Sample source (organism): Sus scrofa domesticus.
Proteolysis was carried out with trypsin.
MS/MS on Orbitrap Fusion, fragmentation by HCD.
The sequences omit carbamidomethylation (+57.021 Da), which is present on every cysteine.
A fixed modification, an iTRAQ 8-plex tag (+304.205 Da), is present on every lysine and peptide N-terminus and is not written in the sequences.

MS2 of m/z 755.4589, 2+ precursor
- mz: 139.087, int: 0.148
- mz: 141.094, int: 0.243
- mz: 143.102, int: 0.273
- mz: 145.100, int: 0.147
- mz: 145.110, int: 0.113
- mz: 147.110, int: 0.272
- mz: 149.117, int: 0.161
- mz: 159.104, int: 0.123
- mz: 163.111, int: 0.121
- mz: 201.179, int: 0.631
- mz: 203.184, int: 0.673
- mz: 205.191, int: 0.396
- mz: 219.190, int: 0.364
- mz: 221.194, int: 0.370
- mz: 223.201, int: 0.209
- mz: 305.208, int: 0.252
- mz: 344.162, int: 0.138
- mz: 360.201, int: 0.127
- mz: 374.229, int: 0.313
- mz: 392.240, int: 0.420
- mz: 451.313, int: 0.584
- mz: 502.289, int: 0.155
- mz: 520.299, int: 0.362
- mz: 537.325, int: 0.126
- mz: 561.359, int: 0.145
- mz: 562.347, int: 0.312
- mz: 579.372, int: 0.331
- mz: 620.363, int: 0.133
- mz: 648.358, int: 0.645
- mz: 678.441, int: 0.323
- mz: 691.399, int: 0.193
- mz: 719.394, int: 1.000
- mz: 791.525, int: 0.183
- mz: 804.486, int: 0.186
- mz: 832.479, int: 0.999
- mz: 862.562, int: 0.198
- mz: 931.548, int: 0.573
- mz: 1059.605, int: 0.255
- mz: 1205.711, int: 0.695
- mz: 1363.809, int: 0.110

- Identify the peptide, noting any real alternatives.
  - SQQALVQK (prob. 0.99)

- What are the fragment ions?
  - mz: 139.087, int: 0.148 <?>
- mz: 141.094, int: 0.243 <?>
- mz: 143.102, int: 0.273 <?>
- mz: 145.100, int: 0.147 <?>
- mz: 145.110, int: 0.113 <?>
- mz: 147.110, int: 0.272 <?>
- mz: 149.117, int: 0.161 <?>
- mz: 159.104, int: 0.123 <?>
- mz: 163.111, int: 0.121 <?>
- mz: 201.179, int: 0.631 <?>
- mz: 203.184, int: 0.673 <?>
- mz: 205.191, int: 0.396 <?>
- mz: 219.190, int: 0.364 <?>
- mz: 221.194, int: 0.370 <?>
- mz: 223.201, int: 0.209 <?>
- mz: 305.208, int: 0.252 <?>
- mz: 344.162, int: 0.138 <?>
- mz: 360.201, int: 0.127 <?>
- mz: 374.229, int: 0.313 <?>
- mz: 392.240, int: 0.420 <b1>
- mz: 451.313, int: 0.584 <y1>
- mz: 502.289, int: 0.155 <b2-18>
- mz: 520.299, int: 0.362 <b2>
- mz: 537.325, int: 0.126 <?>
- mz: 561.359, int: 0.145 <y2-18>
- mz: 562.347, int: 0.312 <y2-17>
- mz: 579.372, int: 0.331 <y2>
- mz: 620.363, int: 0.133 <a3>
- mz: 648.358, int: 0.645 <b3>
- mz: 678.441, int: 0.323 <y3>
- mz: 691.399, int: 0.193 <a4>
- mz: 719.394, int: 1.000 <b4>
- mz: 791.525, int: 0.183 <y4>
- mz: 804.486, int: 0.186 <a5>
- mz: 832.479, int: 0.999 <b5>
- mz: 862.562, int: 0.198 <y5>
- mz: 931.548, int: 0.573 <b6>
- mz: 1059.605, int: 0.255 <b7>
- mz: 1205.711, int: 0.695 <?>
- mz: 1363.809, int: 0.110 <?>

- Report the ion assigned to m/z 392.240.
  m/z: 392.240 | Ion: b1 | Description: the first residue (S), charge 1+

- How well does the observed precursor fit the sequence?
  Theoretical m/z = 755.4641, thus error = -6.9 ppm.

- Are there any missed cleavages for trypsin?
  None present.

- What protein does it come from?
  ATP synthase subunit b (A0A4X1TA12), residues 193 to 200 (not unique: other genes encoding it, 4).